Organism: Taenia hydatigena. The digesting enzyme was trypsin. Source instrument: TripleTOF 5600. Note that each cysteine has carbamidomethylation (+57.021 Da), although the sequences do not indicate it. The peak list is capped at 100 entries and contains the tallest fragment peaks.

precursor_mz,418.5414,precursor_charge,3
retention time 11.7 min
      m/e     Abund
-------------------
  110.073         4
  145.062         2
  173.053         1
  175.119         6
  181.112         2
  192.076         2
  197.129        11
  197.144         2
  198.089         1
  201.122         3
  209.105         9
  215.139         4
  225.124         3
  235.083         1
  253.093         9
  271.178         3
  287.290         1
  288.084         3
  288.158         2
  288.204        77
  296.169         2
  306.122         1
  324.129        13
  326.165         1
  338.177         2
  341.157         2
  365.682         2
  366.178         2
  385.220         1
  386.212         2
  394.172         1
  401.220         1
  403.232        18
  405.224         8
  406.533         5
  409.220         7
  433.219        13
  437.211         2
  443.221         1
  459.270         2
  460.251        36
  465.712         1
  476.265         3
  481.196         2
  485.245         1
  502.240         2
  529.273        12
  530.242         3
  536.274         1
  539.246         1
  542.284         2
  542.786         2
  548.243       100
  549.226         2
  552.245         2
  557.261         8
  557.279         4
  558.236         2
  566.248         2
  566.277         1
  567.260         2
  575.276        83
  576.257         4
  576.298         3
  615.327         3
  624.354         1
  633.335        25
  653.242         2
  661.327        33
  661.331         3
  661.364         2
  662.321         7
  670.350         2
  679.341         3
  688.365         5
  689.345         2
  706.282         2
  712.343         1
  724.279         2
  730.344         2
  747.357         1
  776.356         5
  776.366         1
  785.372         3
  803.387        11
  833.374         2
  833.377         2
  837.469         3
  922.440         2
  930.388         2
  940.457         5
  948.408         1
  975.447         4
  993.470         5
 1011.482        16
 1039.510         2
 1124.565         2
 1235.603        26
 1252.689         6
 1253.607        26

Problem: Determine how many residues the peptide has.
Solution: Peptide length = 11 residues.

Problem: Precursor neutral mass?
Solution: Evaluating 3 × (m/z − 1.00728) gives 1252.602 Da.

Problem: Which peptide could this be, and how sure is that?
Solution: ELAHDLDGDLR
Conf.: 99%

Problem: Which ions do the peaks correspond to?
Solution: 110.07 -> imm(H) | 175.12 -> y1 | 215.14 -> a2 | 225.12 -> b2-H2O | 253.09 -> internal HD | 271.18 -> y2-NH3 | 288.08 -> internal DGD | 288.20 -> y2 | 324.13 -> internal AHD | 366.18 -> internal HDL | 385.22 -> y3-H2O | 403.23 -> y3 | 433.22 -> b4-H2O | 437.21 -> internal LAHD | 443.22 -> y4-NH3 | 460.25 -> y4 | 548.24 -> b5-H2O | 557.26 -> y5-H2O | 566.25 -> b5 | 575.28 -> y5 | 661.33 -> b6-H2O | 670.35 -> y6-H2O | 679.34 -> b6 | 688.37 -> y6 | 776.36 -> b7-H2O | 785.37 -> y7-H2O | 803.39 -> y7 | 833.38 -> b8-H2O | 922.44 -> y8-H2O | 940.46 -> y8 | 948.41 -> b9-H2O | 993.47 -> y9-H2O | 1011.48 -> y9 | 1124.57 -> y10 | 1253.61 -> parent